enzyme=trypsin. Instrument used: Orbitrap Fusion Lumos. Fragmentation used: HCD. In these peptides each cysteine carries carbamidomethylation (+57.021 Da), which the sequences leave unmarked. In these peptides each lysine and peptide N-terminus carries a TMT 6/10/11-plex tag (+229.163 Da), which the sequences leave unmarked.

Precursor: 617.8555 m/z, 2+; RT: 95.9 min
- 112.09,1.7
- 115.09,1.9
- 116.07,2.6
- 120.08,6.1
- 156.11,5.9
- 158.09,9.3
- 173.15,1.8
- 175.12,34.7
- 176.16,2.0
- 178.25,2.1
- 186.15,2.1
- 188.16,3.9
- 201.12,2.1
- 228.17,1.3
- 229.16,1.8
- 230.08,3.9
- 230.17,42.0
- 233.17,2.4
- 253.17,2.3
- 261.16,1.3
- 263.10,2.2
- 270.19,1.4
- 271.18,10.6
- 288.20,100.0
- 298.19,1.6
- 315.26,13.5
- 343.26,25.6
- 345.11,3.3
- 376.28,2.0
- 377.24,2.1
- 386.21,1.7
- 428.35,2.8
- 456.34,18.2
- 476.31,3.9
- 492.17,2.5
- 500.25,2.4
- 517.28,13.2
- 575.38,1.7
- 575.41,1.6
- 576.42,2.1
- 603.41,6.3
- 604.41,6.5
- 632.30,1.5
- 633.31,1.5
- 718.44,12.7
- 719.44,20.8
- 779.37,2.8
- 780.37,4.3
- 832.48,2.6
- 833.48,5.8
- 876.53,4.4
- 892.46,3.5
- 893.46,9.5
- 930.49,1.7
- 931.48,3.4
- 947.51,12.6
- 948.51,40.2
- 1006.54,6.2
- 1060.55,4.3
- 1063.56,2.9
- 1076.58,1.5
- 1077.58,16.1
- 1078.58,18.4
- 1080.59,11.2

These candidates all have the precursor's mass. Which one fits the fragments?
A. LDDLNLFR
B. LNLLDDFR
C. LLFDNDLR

Option C. Matched b and y ions: 3 for A, 3 for B and 12 for C.

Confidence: secure
Assigned peaks: 288.20 = y2, 230.17 = whole tag, 175.12 = y1, 343.26 = b1, 456.34 = b2, 315.26 = a1, 517.28 = y4, 718.44 = b4, 947.51 = b6, 271.18 = y2-NH3, 158.09 = y1-NH3, 603.41 = b3, 120.08 = imm. F, 230.08 = internal DN, 892.46 = y7, 345.11 = internal DND, 779.37 = y6, 428.35 = a2, 832.48 = b5, 492.17 = internal FDND, 500.25 = y4-NH3, 233.17 = internal LF-CO, 263.10 = internal FD, 386.21 = y3-NH3, 112.09 = imm. R-NH3, 575.41 = a3, 632.30 = y5, 270.19 = y2-H2O, 261.16 = internal LF